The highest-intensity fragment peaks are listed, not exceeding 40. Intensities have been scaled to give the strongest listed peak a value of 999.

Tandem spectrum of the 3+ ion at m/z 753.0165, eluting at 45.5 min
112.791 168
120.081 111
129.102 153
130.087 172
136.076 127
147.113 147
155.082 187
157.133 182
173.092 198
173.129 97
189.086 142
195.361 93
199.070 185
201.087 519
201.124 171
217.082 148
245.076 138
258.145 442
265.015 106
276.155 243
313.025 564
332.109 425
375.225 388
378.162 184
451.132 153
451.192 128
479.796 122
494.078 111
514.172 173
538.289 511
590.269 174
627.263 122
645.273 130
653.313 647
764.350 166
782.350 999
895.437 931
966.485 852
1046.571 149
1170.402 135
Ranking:
  AESEDIQGSSSSLALEDYVEK: very strong
Modified residues: none | Monoisotopic mass: 2256.0281 Da | Share of listed intensity explained: 76% | Bonds covered: 10 of 20 | Protein: Uncharacterized protein C3orf20 (C3orf20, Q8ND61) | Organism: Homo sapiens | Neutral mass: 2256.028 Da
Peak annotations: 782.350 = y6, 895.437 = y7, 966.485 = y8, 653.313 = y5, 201.087 = b2, 538.289 = y4, 258.145 = y2-H2O, 332.109 = int SED, 375.225 = y3, 276.155 = y2, 173.092 = a2, 199.070 = int ES-H2O, 514.172 = b5-H2O, 130.087 = y1-NH3, 201.124 = int SL, 764.350 = y6-H2O, 129.102 = y1-H2O, 217.082 = int ES, 147.113 = y1, 189.086 = int ES-CO, 245.076 = int ED, 645.273 = b6, 136.076 = Imm-Y, 627.263 = b6-H2O, 173.129 = int SL-CO

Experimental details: Organism of origin: Homo sapiens. enzyme=trypsin. Ions fragmented via HCD.